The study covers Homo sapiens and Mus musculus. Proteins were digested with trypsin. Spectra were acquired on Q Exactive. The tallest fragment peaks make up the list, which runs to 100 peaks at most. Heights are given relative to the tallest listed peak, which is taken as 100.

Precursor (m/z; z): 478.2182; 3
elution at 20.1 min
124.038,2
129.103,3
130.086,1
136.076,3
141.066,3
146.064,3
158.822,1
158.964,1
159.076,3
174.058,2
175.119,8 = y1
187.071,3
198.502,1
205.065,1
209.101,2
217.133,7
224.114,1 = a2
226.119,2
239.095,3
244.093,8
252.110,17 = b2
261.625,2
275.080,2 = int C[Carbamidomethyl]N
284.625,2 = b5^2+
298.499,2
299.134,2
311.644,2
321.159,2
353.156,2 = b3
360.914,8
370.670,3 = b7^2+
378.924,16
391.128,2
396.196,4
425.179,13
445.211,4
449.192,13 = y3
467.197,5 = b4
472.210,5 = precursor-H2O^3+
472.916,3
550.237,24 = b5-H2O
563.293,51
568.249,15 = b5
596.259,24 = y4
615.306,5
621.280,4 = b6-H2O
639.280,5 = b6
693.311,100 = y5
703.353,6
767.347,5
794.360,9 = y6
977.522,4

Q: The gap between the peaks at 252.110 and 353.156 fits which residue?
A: The spacing of 101.046 matches threonine (T), whose residue mass is 101.048.

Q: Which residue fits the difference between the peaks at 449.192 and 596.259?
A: For a gap of 147.067, the match is phenylalanine (F), with residue mass 147.068.

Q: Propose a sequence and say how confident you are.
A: HNTNTATPFC[Carbamidomethyl]NR, probability 99%

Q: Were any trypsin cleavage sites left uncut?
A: None were missed.

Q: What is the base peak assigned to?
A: That peak, m/z 693.311, is y5: the last 5 residues (PFCNR), charge 1+.

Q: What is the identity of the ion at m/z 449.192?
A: m/z 449.192 is labelled y3, which refers to the last 3 residues (CNR), charge 1+.